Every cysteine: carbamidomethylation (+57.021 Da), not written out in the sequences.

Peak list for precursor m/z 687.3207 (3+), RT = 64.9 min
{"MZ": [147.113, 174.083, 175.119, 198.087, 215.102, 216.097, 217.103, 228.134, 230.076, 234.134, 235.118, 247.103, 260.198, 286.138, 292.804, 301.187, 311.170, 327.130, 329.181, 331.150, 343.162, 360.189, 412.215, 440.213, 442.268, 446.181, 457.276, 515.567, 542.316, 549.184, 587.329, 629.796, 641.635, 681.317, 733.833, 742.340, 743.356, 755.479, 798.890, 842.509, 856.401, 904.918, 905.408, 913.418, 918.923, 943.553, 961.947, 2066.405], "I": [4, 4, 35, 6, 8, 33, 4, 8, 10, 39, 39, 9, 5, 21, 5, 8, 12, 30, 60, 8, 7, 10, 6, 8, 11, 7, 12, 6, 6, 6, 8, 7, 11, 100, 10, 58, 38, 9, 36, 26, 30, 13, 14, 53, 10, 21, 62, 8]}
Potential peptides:
  HPNDIPENERDYYLER	probable
Elemental formula: C89H130N26O31 | Mass error: +0.4 ppm | Protein: succinate dehydrogenase (sdhA, A0A150WD54) | Order not shown by the fragments: P6-E15
Assignments: y1 at 175.12 | y11²⁺ at 742.34 | y12²⁺ at 798.89 | y13²⁺ at 856.40 | y14²⁺ at 913.42 | y15²⁺ at 961.95 | y15³⁺ at 641.64 | b2 at 235.12 | y11-NH3²⁺ at 733.83 | b3-H2O at 331.15 | b4-H2O at 446.18 | precursor-H2O³⁺ at 681.32 | internal ND at 230.08 | internal PND at 327.13 | internal NDI at 343.16 | internal PNDI at 440.21

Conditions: Proteolytic enzyme: trypsin. Fragmentation: HCD.